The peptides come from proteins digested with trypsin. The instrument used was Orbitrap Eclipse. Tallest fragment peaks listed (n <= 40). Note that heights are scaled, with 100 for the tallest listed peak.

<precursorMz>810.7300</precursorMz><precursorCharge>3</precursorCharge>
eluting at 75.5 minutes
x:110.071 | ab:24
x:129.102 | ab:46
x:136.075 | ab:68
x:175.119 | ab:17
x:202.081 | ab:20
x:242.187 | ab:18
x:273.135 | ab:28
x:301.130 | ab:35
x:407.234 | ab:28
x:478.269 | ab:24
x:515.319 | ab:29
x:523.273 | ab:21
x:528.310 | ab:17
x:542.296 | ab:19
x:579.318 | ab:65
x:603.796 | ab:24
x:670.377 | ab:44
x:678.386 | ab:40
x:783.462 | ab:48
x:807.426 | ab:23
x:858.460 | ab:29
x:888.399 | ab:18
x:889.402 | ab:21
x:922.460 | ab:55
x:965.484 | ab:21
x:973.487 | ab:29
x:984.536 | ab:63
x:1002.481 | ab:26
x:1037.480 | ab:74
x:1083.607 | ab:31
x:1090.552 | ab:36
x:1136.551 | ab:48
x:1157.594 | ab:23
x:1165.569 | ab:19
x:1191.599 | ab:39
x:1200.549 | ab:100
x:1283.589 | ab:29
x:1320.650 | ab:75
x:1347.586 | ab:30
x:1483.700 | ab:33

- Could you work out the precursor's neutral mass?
  Taking the proton mass 1.00728 off the m/z and then multiplying by 3 gives 2429.168 Da.

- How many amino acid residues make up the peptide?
  It contains 21 residues.

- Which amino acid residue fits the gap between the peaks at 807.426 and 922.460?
  gap=115.034; residue=aspartate (D); residue mass=115.027

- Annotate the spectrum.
  129.102: y1-H2O, 136.075: Imm-Y, 202.081: int. SN, 242.187: b2, 407.234: y3, 478.269: y4, 515.319: y5-CH4SO, 579.318: y5, 670.377: b6, 678.386: y6, 783.462: b7, 807.426: y7, 858.460: y8-CH4SO, 922.460: y8, 973.487: y9-CH4SO, 984.536: b9, 1037.480: y9, 1083.607: b10, 1136.551: y10-CH4SO, 1200.549: y10, 1283.589: y11-CH4SO, 1347.586: y11

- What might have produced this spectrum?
  1. LKEEGLISNVM[Oxidation]YDDEVTAM[Oxidation]LK | 0.99

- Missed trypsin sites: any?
  The number of missed sites is 1: after K2.

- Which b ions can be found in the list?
  b2, b6, b7, b9 and b10.